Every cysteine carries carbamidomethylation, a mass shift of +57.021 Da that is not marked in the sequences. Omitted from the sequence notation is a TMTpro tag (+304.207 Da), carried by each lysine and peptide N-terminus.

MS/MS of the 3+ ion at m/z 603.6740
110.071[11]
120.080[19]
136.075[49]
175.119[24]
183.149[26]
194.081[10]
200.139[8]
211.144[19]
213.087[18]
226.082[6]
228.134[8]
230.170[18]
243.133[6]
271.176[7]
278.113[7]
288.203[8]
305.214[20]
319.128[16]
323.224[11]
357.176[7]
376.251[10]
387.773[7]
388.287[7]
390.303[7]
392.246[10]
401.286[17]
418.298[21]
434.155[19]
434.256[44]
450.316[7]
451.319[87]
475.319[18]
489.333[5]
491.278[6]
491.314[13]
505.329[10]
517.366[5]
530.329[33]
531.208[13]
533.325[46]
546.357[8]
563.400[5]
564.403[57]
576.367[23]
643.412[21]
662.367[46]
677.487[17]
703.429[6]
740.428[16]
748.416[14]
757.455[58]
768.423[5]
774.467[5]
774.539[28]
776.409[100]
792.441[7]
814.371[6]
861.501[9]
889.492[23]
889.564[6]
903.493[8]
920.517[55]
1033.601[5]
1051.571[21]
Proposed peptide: EVENLYNIEILR (0.99)
Modified residues: only the fixed ones | Molecular formula: C75[13C]7H134N18[15N]2O25 | Source protein: Borealin (Cdca8, Q8BHX3) | Species: Mus musculus
Fragment assignments: 136.08 is imm(Y), 175.12 is y1, 200.14 is NL-28 internal, 228.13 is NL internal, 243.13 is IE internal, 271.18 is y2-17, 278.11 is YN internal, 288.20 is y2, 305.21 is cleaved tag, 357.18 is ENL internal, 401.29 is y3, 434.26 is b1, 505.33 is a2, 530.33 is y4, 533.33 is b2, 643.41 is y5, 662.37 is b3, 740.43 is y6-17, 748.42 is a4, 757.46 is y6, 776.41 is b4, 861.50 is a5, 889.49 is b5, 903.49 is y7-17, 920.52 is y7, 1033.60 is y8

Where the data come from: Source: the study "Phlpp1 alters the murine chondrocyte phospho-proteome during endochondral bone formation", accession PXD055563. The analysed material came from Mus musculus. Conditions of this sample: material: chondrocytes; extract: total protein (unenriched); fraction: 12. Protein cleavage by trypsin. Acquisition was done on Orbitrap Fusion Lumos.